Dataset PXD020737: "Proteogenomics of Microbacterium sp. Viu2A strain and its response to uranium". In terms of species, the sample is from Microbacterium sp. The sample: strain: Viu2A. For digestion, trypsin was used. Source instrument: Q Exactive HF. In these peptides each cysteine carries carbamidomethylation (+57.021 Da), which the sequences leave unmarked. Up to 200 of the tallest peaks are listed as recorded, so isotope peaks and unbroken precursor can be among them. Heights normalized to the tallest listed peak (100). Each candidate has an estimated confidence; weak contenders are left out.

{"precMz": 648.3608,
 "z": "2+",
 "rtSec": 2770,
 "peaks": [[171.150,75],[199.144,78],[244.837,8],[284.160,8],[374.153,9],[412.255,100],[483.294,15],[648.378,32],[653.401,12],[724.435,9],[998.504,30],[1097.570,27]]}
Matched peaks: a2 171.15 | b2 199.14 | b4 412.26 | y5 483.29 | y7 653.40 | y8 724.44 | y10 998.50 | y11 1097.57
Best candidate: VVVNCAGIAPPAK (very high)
PTMs: only the fixed ones
Elemental formula: C57H98N16O16S
Theoretical neutral mass: 1294.7067 Da
Precursor error: +0.2 ppm
Bonds covered: 6 of 12